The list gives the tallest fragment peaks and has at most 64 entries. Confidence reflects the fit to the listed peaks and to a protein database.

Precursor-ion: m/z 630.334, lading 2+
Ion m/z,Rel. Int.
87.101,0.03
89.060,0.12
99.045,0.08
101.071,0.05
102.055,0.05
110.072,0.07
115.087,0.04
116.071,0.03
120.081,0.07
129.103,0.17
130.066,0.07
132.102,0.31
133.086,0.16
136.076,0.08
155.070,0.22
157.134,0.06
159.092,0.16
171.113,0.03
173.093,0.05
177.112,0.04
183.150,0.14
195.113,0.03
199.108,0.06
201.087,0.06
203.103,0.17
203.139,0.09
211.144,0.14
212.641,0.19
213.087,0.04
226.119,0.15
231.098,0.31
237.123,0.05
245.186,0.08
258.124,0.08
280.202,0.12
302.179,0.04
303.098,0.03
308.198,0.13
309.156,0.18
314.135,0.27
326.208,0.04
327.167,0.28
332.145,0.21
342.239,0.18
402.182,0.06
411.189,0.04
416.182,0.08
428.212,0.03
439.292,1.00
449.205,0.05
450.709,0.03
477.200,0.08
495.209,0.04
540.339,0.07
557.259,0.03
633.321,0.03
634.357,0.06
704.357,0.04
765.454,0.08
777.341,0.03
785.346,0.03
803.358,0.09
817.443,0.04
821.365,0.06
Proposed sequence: TETYPQTPPIL
Certainty: confident
PTMs: none; Elemental formula: C58H90N12O19; Theoretical neutral mass: 1258.6445 Da; Explained intensity: 63%; Backbone bonds with an ion: 8 of 10; Source protein: RWD domain-containing protein 4 (RWDD4, Q6NW29); Location: 52-62; Measured neutral mass: 1258.653 Da; Stretches of unproven order: T1-E2, P5-Q6
Fragment annotation:
101.071	immonium Q
102.055	immonium E
132.102	y1
136.076	immonium Y
171.113	internal TP-28
183.150	internal PI-28
195.113	internal PP
199.108	internal TP
203.103	a2
211.144	internal PI
213.087	b2-18
226.119	internal PQ
231.098	b2
245.186	y2
308.198	internal PPI
309.156	internal PQT-18
314.135	b3-18
327.167	internal PQT
332.145	b3
342.239	y3
439.292	y4
477.200	b4-18
495.209	b4
540.339	y5
634.357	internal PQTPPI
765.454	y7
803.358	b7-18
821.365	b7

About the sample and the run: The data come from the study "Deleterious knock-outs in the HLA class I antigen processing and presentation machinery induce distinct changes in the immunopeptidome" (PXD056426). Species of origin: Homo sapiens. Enzyme field: none; sample not digested. How were the spectra acquired? On Q Exactive HF, using HCD.